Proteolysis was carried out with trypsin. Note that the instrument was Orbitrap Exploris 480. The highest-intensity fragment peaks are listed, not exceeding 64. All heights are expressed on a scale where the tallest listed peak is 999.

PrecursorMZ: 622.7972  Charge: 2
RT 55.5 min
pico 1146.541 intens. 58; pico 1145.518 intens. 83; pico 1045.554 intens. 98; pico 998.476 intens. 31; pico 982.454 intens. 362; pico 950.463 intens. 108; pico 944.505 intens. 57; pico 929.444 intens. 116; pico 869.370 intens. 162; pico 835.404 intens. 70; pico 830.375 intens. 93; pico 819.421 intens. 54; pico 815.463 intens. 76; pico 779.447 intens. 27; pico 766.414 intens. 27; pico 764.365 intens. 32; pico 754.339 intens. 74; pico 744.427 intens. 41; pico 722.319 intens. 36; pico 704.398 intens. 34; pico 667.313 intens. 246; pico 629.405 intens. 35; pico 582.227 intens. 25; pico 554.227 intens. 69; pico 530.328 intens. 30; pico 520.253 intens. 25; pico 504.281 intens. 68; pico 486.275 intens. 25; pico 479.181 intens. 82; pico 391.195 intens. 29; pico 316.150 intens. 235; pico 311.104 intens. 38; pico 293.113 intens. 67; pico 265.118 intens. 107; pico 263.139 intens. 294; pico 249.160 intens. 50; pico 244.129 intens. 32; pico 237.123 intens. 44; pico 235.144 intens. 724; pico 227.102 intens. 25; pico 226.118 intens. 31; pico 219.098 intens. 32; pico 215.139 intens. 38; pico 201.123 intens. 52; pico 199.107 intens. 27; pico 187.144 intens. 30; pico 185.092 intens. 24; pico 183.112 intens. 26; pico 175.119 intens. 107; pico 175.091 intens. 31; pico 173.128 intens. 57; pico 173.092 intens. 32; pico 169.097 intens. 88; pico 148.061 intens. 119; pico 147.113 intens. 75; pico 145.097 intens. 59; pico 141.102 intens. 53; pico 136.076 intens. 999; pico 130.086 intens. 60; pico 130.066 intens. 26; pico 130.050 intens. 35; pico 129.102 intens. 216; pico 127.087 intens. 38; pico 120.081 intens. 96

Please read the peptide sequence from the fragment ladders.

The 2+ precursor at m/z 622.7972 corresponds to a neutral mass of 1243.580 Da.

For the y series, read from the C-terminus and start from water plus a proton (19.018):
y1 148.061: +129.043 = E
y2 219.098: +71.037 = A
y3 316.150: +97.052 = P
y4 479.181: +163.031 = M(+31.99)
y6 754.339: +275.158 = a gap, perhaps F + K
y7 869.370: +115.031 = D
y8 982.454: +113.084 = L/I
y9 1145.518: +163.064 = Y
Beyond the last y ion, up to the whole peptide (MH+): 99.07 = V

b fragments, read from the N-terminus, starting with one proton (1.007):
b2 263.139: +262.132 = a gap, perhaps V + Y
b ion 766.414: +503.275 = a gap, not read here
b ion 929.444: +163.030 = M(+31.99)
Remaining mass between the last b ion and MH+ - H2O: 297.13 = a gap, not read here

From these steps alone: VYLD<275.158>M[+31.9898]PAE. L stands for leucine or isoleucine, which have the same mass.

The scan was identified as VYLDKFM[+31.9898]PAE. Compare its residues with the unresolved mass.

275.158: KF, 275.163 by calculation
Total: 1243.579 Da calculated, 1243.580 Da from the precursor.

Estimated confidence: 0.90
Explained peaks: 148.06 = y1, 219.10 = y2, 316.15 = y3, 479.18 = y4, 754.34 = y6, 869.37 = y7, 982.45 = y8, 1145.52 = y9, 263.14 = b2, 766.41 = b6, 929.44 = b7, 130.05 = y1-H2O, 235.14 = a2, 141.10 = internal-PA-CO, 169.10 = internal-PA, 244.13 = internal-DK, 311.10 = internal-FM[+31.9898], 391.20 = internal-DKF, 504.28 = internal-LDKF, 554.23 = internal-DKFM[+31.9898], 120.08 = immonium F, 136.08 = immonium Y